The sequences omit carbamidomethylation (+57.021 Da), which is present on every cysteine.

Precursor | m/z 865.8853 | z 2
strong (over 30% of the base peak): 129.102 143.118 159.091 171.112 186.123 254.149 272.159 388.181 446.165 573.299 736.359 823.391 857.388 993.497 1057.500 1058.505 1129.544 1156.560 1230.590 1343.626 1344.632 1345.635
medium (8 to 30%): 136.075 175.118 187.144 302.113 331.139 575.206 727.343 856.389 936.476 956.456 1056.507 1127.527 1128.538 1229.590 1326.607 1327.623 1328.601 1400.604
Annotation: 388.181 (y(4)) | 573.299 (y(6) +GK) | 736.359 (y(7) +Y) | 823.391 (y(8) +S) | 936.476 (y(9) +I) | 993.497 (y(10) +G) | 1156.560 (y(11) +Y) | 331.139 (b(3) +SGW) | 446.165 (b(4) +D) | 575.206 (b(5) +E) | 143.118 (int. GI-CO) | 171.112 (int. GI) | 186.123 (int. GK) | 302.113 (int. WD) | 136.075 (immonium Y) | 159.091 (immonium W)
Candidate peptides:
1) SGWDEYGISYGKPSAN (99%)
Modified residues: none | Formula: C77H107N19O27 | Calculated monoisotopic mass: 1729.7584 Da | Bond coverage: 9 of 15 | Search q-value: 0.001

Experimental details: Origin (species): Marchantia polymorpha. Sample details: run type: fraction series; material: thallus with rhizoids; pooled conditions: Tak-1, Tak-2, Mpfer-1, Mpmri-1; extract: strong cation exchange fractionation; fraction: SCX fraction 6. The digest was prepared with trypsin. Fragment spectra were generated by HCD and measured on Q Exactive Plus.